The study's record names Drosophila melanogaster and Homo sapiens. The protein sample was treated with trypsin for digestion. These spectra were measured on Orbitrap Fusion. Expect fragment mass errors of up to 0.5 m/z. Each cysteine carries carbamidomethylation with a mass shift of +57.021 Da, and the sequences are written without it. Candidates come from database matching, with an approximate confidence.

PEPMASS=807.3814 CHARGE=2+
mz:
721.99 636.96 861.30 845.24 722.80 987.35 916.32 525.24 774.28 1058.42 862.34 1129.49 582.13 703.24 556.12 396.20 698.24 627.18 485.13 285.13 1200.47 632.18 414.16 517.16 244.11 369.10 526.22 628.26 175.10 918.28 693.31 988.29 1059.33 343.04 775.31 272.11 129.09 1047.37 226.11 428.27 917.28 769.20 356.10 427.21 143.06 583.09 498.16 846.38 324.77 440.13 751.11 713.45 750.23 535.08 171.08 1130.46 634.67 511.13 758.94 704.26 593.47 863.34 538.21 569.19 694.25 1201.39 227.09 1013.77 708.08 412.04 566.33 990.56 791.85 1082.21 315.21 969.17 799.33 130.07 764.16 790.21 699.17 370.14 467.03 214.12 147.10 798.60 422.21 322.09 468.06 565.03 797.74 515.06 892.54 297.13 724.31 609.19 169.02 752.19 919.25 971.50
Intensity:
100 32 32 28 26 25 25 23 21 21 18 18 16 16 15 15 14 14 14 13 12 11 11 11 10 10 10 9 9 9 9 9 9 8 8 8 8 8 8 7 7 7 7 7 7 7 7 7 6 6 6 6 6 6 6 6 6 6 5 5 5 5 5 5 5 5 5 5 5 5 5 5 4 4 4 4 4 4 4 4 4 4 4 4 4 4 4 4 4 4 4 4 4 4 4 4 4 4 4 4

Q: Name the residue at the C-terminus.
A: Arginine (R)

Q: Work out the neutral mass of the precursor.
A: 1612.748 Da, the result of (m/z minus 1.00728) times 2.

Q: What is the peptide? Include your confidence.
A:
- EAAAAAAAAAAAADNNNR, almost certain

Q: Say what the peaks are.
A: 175.10 [y1], 244.11 [a3], 272.11 [b3], 343.04 [b4], 396.20 [b5-H2O], 414.16 [b5], 485.13 [b6], 517.16 [y4], 538.21 [b7-H2O], 556.12 [b7], 609.19 [b8-H2O], 627.18 [b8], 632.18 [y5], 698.24 [b9], 699.17 [b9 13C], 703.24 [y6], 704.26 [y6 13C], 769.20 [b10], 774.28 [y7], 775.31 [y7 13C], 845.24 [y8], 846.38 [y8 13C], 916.32 [y9], 917.28 [y9 13C], 987.35 [y10], 988.29 [y10 13C], 1058.42 [y11], 1059.33 [y11 13C], 1129.49 [y12], 1130.46 [y12 13C], 1200.47 [y13], 1201.39 [y13 13C]

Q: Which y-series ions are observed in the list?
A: y1, y4, y5, y6, y7, y8, y9, y10, y11, y12 and y13.